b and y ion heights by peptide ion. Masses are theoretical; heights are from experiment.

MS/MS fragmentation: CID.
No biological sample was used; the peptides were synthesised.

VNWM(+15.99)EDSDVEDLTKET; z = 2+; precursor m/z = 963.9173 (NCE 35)
- 377.2031 (11) = y3
- 400.1979 (5) = b3
- 478.2508 (15) = y4
- 525.2535 (2) = y9++
- 547.2333 (8) = b4
- 591.3348 (10) = y5
- 626.2830 (2) = y11++
- 676.2759 (9) = b5
- 706.3618 (20) = y6
- 764.3220 (3) = y13++
- 791.3029 (12) = b6
- 835.4044 (25) = y7
- 839.8669 (12) = b14++
- 857.3616 (70) = y14++
- 878.3349 (11) = b7
- 904.3882 (100) = b15++
- 914.3831 (17) = y15++
- 934.4728 (21) = y8

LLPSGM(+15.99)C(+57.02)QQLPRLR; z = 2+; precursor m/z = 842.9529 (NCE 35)
- 288.2030 (20) = y2
- 324.2282 (12) = b3
- 411.2602 (3) = b4
- 444.3041 (8) = y3
- 455.7827 (11) = y7++
- 468.2816 (11) = b5
- 535.7980 (20) = y8++
- 541.3569 (75) = y4
- 609.3157 (9) = y9++
- 615.3171 (5) = b6
- 637.8265 (45) = y10++
- 654.4410 (42) = y5
- 699.3550 (20) = b12++
- 729.8688 (100) = y12++
- 755.8971 (25) = b13++
- 775.3477 (30) = b7
- 782.4995 (62) = y6
- 786.4109 (32) = y13++
- 903.4063 (5) = b8
- 910.5581 (13) = y7
- 1031.4648 (14) = b9
- 1070.5887 (21) = y8
- 1144.5490 (31) = b10
- 1217.6241 (1) = y9
- 1241.6017 (1) = b11
- 1274.6456 (4) = y10
- 1361.6776 (1) = y11
- 1397.7028 (13) = b12
- 1458.7305 (2) = y12
- 1510.7869 (52) = b13

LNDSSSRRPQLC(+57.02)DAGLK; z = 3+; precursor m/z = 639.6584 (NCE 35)
- 228.1343 (1) = b2
- 252.1448 (1) = y5++
- 260.1969 (1) = y2
- 317.2183 (1) = y3
- 332.1602 (1) = y6++
- 343.1612 (1) = b3
- 380.6828 (1) = b7++
- 388.2554 (21) = y4
- 388.7022 (21) = y7++
- 430.1932 (1) = b4
- 458.7334 (2) = b8++
- 501.2579 (1) = y9++
- 503.2824 (1) = y5
- 507.2598 (1) = b9++
- 517.2253 (1) = b5
- 571.2891 (1) = b10++
- 579.3084 (1) = y10++
- 604.2573 (4) = b6
- 627.8311 (10) = b11++
- 657.3589 (1) = y11++
- 700.8750 (2) = y12++
- 707.8464 (1) = b12++
- 744.3910 (1) = y13++
- 760.3584 (1) = b7
- 765.3599 (100) = b13++
- 776.3971 (1) = y7
- 787.9070 (3) = y14++
- 800.8785 (2) = b14++
- 829.3892 (24) = b15++
- 845.4205 (1) = y15++
- 885.9312 (35) = b16++
- 902.4420 (1) = y16++
- 904.4557 (1) = y8
- 916.4595 (1) = b8
- 1001.5084 (2) = y9
- 1013.5123 (1) = b9
- 1141.5708 (1) = b10
- 1157.6095 (1) = y10
- 1400.7427 (1) = y12
- 1529.7125 (1) = b13

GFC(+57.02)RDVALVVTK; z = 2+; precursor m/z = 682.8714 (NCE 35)
- 205.0972 (1) = b2
- 248.1605 (29) = y2
- 347.2289 (30) = y3
- 365.1278 (1) = b3
- 365.2471 (1) = y7++
- 368.1658 (1) = b6++
- 403.6843 (2) = b7++
- 446.2973 (31) = y4
- 460.2263 (16) = b8++
- 500.8111 (3) = y9++
- 509.7606 (10) = b9++
- 521.2289 (7) = b4
- 559.2948 (17) = b10++
- 559.3813 (17) = y5
- 580.8264 (3) = y10++
- 609.8186 (18) = b11++
- 630.4185 (10) = y6
- 636.2559 (19) = b5
- 729.4869 (12) = y7
- 735.3243 (12) = b6
- 806.3614 (17) = b7
- 844.5139 (7) = y8
- 919.4454 (61) = b8
- 1000.6149 (2) = y9
- 1018.5139 (100) = b9
- 1117.5823 (100) = b10
- 1160.6456 (1) = y10
- 1218.6300 (29) = b11

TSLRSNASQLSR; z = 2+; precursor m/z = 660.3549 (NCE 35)
- 189.0870 (1) = b2
- 262.1510 (10) = y2
- 302.1711 (3) = b3
- 330.1772 (3) = b6++
- 331.1850 (3) = y6++
- 365.6957 (1) = b7++
- 375.2350 (12) = y3
- 388.2065 (2) = y7++
- 409.2118 (2) = b8++
- 458.2722 (28) = b4
- 473.2411 (6) = b9++
- 503.2936 (19) = y4
- 509.7730 (10) = y9++
- 529.7831 (11) = b10++
- 545.3042 (16) = b5
- 566.3151 (14) = y10++
- 590.3256 (36) = y5
- 609.8311 (14) = y11++
- 730.3842 (17) = b7
- 775.4057 (33) = y7
- 817.4163 (17) = b8
- 862.4377 (100) = y8
- 945.4749 (29) = b9
- 1018.5388 (2) = y9
- 1058.5588 (29) = b10
- 1131.6229 (1) = y10
- 1145.5909 (33) = b11

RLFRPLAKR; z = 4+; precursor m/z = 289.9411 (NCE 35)
- 101.7428 (1) = y2+++
- 152.1106 (2) = y2++
- 163.1165 (1) = y4+++
- 175.1190 (74) = y1
- 187.6292 (11) = y3++
- 191.7922 (1) = b4+++
- 195.4675 (2) = y5+++
- 209.1341 (1) = b3++
- 224.1431 (1) = b5+++
- 244.1712 (2) = y4++
- 247.5012 (3) = y6+++
- 261.8378 (4) = b6+++
- 270.1924 (27) = b2
- 285.5168 (9) = b7+++
- 287.1846 (1) = b4++
- 292.6976 (1) = y5++
- 296.5240 (3) = y7+++
- 303.2139 (57) = y2
- 328.2151 (4) = b8+++
- 334.2187 (41) = y8+++
- 335.7110 (72) = b5++
- 370.7481 (10) = y6++
- 374.2510 (34) = y3
- 392.2531 (100) = b6++
- 417.2609 (8) = b3
- 427.7716 (57) = b7++
- 444.2823 (13) = y7++
- 487.3351 (2) = y4
- 491.8191 (1) = b8++
- 500.8244 (4) = y8++
- 573.3620 (1) = b4
- 584.3879 (1) = y5

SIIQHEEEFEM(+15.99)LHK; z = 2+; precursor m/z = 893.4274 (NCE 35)
- 284.1717 (5) = y2
- 314.2074 (3) = b3
- 397.2558 (5) = y3
- 419.2087 (1) = b7++
- 442.2660 (3) = b4
- 475.2260 (1) = y7++
- 544.2912 (17) = y4
- 557.2642 (3) = b9++
- 579.3250 (19) = b5
- 604.2686 (1) = y9++
- 621.7855 (4) = b10++
- 672.7981 (59) = y10++
- 673.3338 (59) = y5
- 695.3032 (11) = b11++
- 708.3675 (33) = b6
- 736.8274 (18) = y11++
- 751.8452 (2) = b12++
- 793.3694 (75) = y12++
- 820.3747 (100) = b13++
- 820.4022 (100) = y6
- 837.4101 (24) = b7
- 949.4448 (18) = y7
- 966.4527 (27) = b8
- 1078.4874 (37) = y8
- 1113.5211 (22) = b9
- 1207.5299 (42) = y9
- 1242.5637 (24) = b10
- 1344.5889 (58) = y10
- 1389.5991 (11) = b11
- 1472.6475 (9) = y11
- 1502.6832 (40) = b12
- 1585.7316 (2) = y12
- 1639.7421 (3) = b13

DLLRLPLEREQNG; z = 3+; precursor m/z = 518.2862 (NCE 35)
- 190.0822 (2) = y2
- 229.1183 (16) = b2
- 249.6554 (1) = b4++
- 302.1459 (1) = y5++
- 306.1974 (2) = b5++
- 318.1408 (1) = y3
- 342.2024 (2) = b3
- 354.7238 (8) = b6++
- 366.6672 (1) = y6++
- 411.2658 (9) = b7++
- 423.2092 (1) = y7++
- 447.1834 (1) = y4
- 471.7356 (5) = y8++
- 475.7871 (5) = b8++
- 498.3035 (3) = b4
- 528.2776 (1) = y9++
- 553.8376 (5) = b9++
- 603.2845 (3) = y5
- 606.3282 (13) = y10++
- 611.3875 (5) = b5
- 618.3589 (3) = b10++
- 662.8702 (100) = y11++
- 682.3882 (35) = b11++
- 708.4403 (1) = b6
- 732.3271 (5) = y6
- 739.4097 (7) = b12++
- 821.5244 (1) = b7
- 845.4112 (1) = y7
- 942.4639 (1) = y8
- 950.5670 (1) = b8
- 1055.5480 (1) = y9

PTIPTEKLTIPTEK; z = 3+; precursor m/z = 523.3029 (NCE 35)
- 147.1128 (1) = y1
- 189.1052 (1) = y3++
- 199.1077 (10) = b2
- 237.6316 (1) = y4++
- 276.1554 (1) = y2
- 294.1736 (16) = y5++
- 312.1918 (6) = b3
- 377.2031 (1) = y3
- 384.2185 (1) = b7++
- 401.2395 (3) = y7++
- 409.2445 (2) = b4
- 440.7606 (5) = b8++
- 465.2870 (5) = y8++
- 474.2558 (27) = y4
- 491.2844 (2) = b9++
- 510.2922 (1) = b5
- 529.8082 (1) = y9++
- 547.8264 (1) = b10++
- 580.3321 (2) = y10++
- 587.3399 (10) = y5
- 596.3528 (1) = b11++
- 628.8585 (100) = y11++
- 639.3348 (8) = b6
- 685.4005 (52) = y12++
- 688.3876 (26) = y6
- 735.9243 (30) = y13++
- 767.4298 (8) = b7
- 801.4716 (15) = y7
- 880.5139 (1) = b8
- 929.5666 (1) = y8
- 981.5615 (1) = b9
- 1058.6093 (1) = y9
- 1094.6456 (1) = b10
- 1159.6569 (1) = y10
- 1256.7096 (1) = y11
- 1292.7460 (1) = b12

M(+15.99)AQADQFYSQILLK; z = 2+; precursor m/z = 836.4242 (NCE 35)
- 260.1969 (12) = y2
- 347.1384 (38) = b3
- 373.2809 (35) = y3
- 418.1755 (25) = b4
- 486.3650 (30) = y4
- 533.2025 (34) = b5
- 570.3266 (1) = y9++
- 614.4236 (23) = y5
- 661.2610 (26) = b6
- 663.3586 (2) = y11++
- 701.4556 (85) = y6
- 727.3879 (63) = y12++
- 762.9065 (13) = y13++
- 808.3294 (36) = b7
- 864.5189 (100) = y7
- 971.3928 (39) = b8
- 1011.5873 (83) = y8
- 1058.4248 (10) = b9
- 1139.6459 (66) = y9
- 1186.4834 (20) = b10
- 1254.6729 (85) = y10
- 1299.5674 (49) = b11
- 1325.7100 (85) = y11
- 1412.6515 (36) = b12
- 1453.7686 (24) = y12
- 1524.8057 (3) = y13
- 1525.7356 (38) = b13

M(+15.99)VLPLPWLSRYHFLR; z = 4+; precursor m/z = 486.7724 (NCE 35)
- 175.1190 (1) = y1
- 191.4483 (1) = y4+++
- 218.1394 (1) = y3++
- 247.1111 (9) = b2
- 286.6688 (1) = y4++
- 288.2030 (1) = y2
- 326.8471 (1) = y7+++
- 360.1952 (19) = b3
- 364.5418 (3) = y8+++
- 426.5682 (1) = y9+++
- 435.2714 (4) = y3
- 446.2510 (1) = y6++
- 457.2479 (7) = b4
- 489.7670 (2) = y7++
- 496.6139 (2) = y11+++
- 528.9648 (82) = y12+++
- 546.3091 (26) = y8++
- 552.9622 (2) = b13+++
- 566.6595 (100) = y13+++
- 570.3320 (19) = b5
- 572.3303 (4) = y4
- 590.6569 (1) = b14+++
- 599.6823 (3) = y14+++
- 605.3443 (1) = b10++
- 639.3488 (35) = y9++
- 667.3848 (4) = b6
- 686.8759 (1) = b11++
- 687.8751 (71) = y10++
- 735.3937 (1) = y5
- 744.4172 (3) = y11++
- 755.4054 (1) = b12++
- 792.9435 (7) = y12++
- 828.9396 (1) = b13++
- 849.4855 (1) = y13++
- 853.4641 (3) = b7
- 1372.7446 (1) = b11

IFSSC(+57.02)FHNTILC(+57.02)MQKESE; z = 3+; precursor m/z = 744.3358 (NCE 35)
- 235.0925 (5) = y2
- 261.1598 (6) = b2
- 348.1918 (2) = b3
- 364.1351 (2) = y3
- 376.1682 (1) = y6++
- 435.2238 (1) = b4
- 440.1945 (3) = b7++
- 456.1835 (8) = y7++
- 492.2300 (11) = y4
- 497.2160 (4) = b8++
- 512.7255 (10) = y8++
- 547.7398 (8) = b9++
- 569.2676 (3) = y9++
- 595.2545 (29) = b5
- 604.2819 (18) = b10++
- 619.7914 (6) = y10++
- 620.2886 (11) = y5
- 660.8239 (15) = b11++
- 676.8129 (7) = y11++
- 740.8392 (1) = b12++
- 751.3291 (7) = y6
- 806.3594 (7) = b13++
- 818.8765 (5) = y13++
- 870.3887 (11) = b14++
- 879.3818 (1) = b7
- 898.8918 (7) = y14++
- 911.3597 (22) = y7
- 934.4362 (11) = b15++
- 942.4079 (13) = y15++
- 985.9239 (100) = y16++
- 993.4247 (2) = b8
- 998.9575 (76) = b16++
- 1024.4438 (16) = y8
- 1042.4735 (61) = b17++
- 1059.4581 (15) = y17++
- 1094.4724 (4) = b9
- 1137.5278 (1) = y9
- 1207.5564 (7) = b10
- 1238.5756 (1) = y10
- 1320.6405 (5) = b11
- 1352.6184 (1) = y11
- 1480.6711 (1) = b12
- 1489.6774 (1) = y12
- 1611.7117 (1) = b13